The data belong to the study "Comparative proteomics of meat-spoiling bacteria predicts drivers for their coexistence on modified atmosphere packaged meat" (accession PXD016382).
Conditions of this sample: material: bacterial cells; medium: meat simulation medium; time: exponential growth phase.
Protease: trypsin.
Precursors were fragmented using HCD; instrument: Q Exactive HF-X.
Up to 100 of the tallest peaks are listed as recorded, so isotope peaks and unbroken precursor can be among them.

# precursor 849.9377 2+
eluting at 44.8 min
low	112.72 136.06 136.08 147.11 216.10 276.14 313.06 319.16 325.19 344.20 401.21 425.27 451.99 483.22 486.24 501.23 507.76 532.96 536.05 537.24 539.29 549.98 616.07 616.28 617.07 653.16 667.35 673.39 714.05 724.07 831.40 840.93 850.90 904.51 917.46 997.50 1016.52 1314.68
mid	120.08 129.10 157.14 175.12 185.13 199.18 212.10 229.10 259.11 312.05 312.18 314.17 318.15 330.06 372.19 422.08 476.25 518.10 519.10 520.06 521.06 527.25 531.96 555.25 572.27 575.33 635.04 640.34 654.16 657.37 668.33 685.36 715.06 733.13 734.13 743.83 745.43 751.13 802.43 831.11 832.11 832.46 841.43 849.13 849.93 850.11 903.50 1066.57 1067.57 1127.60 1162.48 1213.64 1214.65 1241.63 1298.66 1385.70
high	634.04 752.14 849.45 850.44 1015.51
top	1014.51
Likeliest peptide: GVNNTFYASGIVSNGAK [0.99]
Chemical formula: C74H115N21O25
Share of listed intensity explained: 15%
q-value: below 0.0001
Neutral mass: 1697.861 Da
Fragment annotation:
m/z 1066.57: y11
m/z 832.46: y9
m/z 903.50: y10
m/z 1213.64: y12
m/z 129.10: a2
m/z 476.25: y5
m/z 745.43: y8
m/z 1067.57: y11 M+1
m/z 841.43: prec-NH3++
m/z 120.08: Imm-F
m/z 575.33: y6
m/z 1214.65: y12 M+1
m/z 372.19: y4-NH3
m/z 904.51: y10 M+1
m/z 840.93: prec-H2O++
m/z 136.08: Imm-Y
m/z 147.11: y1
m/z 1314.68: y13
m/z 616.28: b6-NH3
m/z 486.24: b5